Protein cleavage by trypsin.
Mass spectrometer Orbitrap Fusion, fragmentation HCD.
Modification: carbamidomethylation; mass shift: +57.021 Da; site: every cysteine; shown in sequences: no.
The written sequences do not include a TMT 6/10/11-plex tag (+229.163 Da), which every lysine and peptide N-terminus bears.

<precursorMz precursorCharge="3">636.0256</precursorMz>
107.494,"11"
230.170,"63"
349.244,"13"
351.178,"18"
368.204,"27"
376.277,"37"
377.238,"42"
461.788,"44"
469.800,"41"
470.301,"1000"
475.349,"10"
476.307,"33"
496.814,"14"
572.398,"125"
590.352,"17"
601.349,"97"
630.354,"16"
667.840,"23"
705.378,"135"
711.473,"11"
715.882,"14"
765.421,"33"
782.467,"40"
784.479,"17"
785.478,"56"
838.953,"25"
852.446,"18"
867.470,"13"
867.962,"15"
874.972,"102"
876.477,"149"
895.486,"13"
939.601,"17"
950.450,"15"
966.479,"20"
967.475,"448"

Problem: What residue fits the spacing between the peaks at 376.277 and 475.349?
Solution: The distance between the peaks is 99.072, which fits the residue mass of valine (V), 99.068.

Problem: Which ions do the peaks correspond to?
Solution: 376.277 [y1 +K], 475.349 [y2 +V], 572.398 [y3 +P], 939.601 [y6 +PNR], 470.301 [y6++], 601.349 [y8++ +FD], 715.882 [y10++ +ND], 765.421 [y11++ +V], 377.238 [b1 +F], 476.307 [b2 +V], 590.352 [b3 +N], 705.378 [b4 +D], 852.446 [b5 +F], 967.475 [b6 +D], 667.840 [b9++ +PNR], 711.473 [y4-NH3], 461.788 [y6-NH3++], 950.450 [b6-NH3], 349.244 [a1], 630.354 [p-NH3+++], 368.204 [internal PNR], 230.170 [cleaved tag]

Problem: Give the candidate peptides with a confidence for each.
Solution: FVNDFDPNRPVK, 99%

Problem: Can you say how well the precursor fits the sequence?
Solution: The deviation from the calculated m/z of 636.0244 is +1.9 ppm.

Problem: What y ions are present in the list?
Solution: y1, y2, y3, y6, y8, y10 and y11.